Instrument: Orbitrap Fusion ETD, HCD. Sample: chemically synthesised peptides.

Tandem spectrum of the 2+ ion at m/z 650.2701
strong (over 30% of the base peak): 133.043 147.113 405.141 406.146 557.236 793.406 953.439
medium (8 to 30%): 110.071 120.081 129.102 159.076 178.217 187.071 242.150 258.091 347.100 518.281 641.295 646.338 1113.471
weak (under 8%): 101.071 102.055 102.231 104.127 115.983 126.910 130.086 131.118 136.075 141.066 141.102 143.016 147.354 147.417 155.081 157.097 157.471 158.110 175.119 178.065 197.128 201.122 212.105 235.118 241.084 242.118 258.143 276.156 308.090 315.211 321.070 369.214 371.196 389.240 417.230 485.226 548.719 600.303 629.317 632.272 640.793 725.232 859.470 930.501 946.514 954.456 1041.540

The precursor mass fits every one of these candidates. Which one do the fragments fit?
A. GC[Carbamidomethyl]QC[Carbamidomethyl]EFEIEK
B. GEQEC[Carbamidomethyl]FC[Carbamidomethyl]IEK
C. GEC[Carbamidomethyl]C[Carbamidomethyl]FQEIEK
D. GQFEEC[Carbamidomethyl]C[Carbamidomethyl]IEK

C. How many b and y ions match? 5 for A, 6 for B, 11 for C and 3 for D.

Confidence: 99%
Identified fragments: 147.113 y1; 276.156 y2; 389.240 y3; 518.281 y4; 646.338 y5; 793.406 y6; 953.439 y7; 1113.471 y8; 557.236 y8^2+; 187.071 b2; 347.100 b3; 129.102 y1-H2O; 130.086 y1-NH3; 258.143 y2-H2O; 629.317 y5-NH3; 548.719 y8-NH3^2+; 159.076 a2; 371.196 internal QEI; 101.071 immonium Q; 102.055 immonium E; 120.081 immonium F; 133.043 immonium C(cam); 954.456 y7 isotope